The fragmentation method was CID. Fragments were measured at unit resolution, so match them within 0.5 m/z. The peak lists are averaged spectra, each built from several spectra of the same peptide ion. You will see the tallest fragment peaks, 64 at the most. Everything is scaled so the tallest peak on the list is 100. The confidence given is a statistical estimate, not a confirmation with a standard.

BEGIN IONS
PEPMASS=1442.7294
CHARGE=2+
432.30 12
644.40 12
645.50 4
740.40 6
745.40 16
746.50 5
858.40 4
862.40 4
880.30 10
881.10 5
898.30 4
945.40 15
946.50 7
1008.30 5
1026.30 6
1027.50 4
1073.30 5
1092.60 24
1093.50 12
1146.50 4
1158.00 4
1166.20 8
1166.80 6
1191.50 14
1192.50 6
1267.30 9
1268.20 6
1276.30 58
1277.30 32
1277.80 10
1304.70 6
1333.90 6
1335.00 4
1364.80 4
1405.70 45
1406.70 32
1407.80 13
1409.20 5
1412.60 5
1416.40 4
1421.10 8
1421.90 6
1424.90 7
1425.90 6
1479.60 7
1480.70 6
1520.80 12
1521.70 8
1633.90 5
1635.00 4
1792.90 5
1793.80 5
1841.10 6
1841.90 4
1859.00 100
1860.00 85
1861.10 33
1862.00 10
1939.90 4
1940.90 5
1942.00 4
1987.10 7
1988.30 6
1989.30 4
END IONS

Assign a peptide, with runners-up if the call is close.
{"AFDGYWGTKPQIDTLVFSITPDASVR": "confident"}

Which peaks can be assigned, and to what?
- 432.30: y(4)
- 644.40: y(6)
- 645.50: y(6)+i
- 740.40: b(6)
- 745.40: y(7)
- 746.50: y(7)+i
- 858.40: y(8)
- 880.30: b(8)-18
- 898.30: b(8)
- 945.40: y(9)
- 946.50: y(9)+i
- 1073.30: y(20)^2
- 1092.60: y(10)
- 1093.50: y(10)+i
- 1166.20: y(21)^2
- 1191.50: y(11)
- 1192.50: y(11)+i
- 1267.30: y(23)-18^2
- 1276.30: y(23)^2
- 1304.70: y(12)
- 1333.90: y(24)^2
- 1364.80: b(12)
- 1405.70: y(13)
- 1406.70: y(13)+i
- 1479.60: b(13)
- 1480.70: b(13)+i
- 1520.80: y(14)
- 1521.70: y(14)+i
- 1633.90: y(15)
- 1635.00: y(15)+i
- 1792.90: b(16)
- 1793.80: b(16)+i
- 1841.10: y(17)-18
- 1859.00: y(17)
- 1860.00: y(17)+i
- 1939.90: b(17)
- 1940.90: b(17)+i
- 1987.10: y(18)

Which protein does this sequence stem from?
Dipeptide-binding protein (dppA, P23847), residues 228 to 253.

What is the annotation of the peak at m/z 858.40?
Ion: y(8). m/z: 858.40. Corresponds to the last 8 residues (ITPDASVR), charge 1+.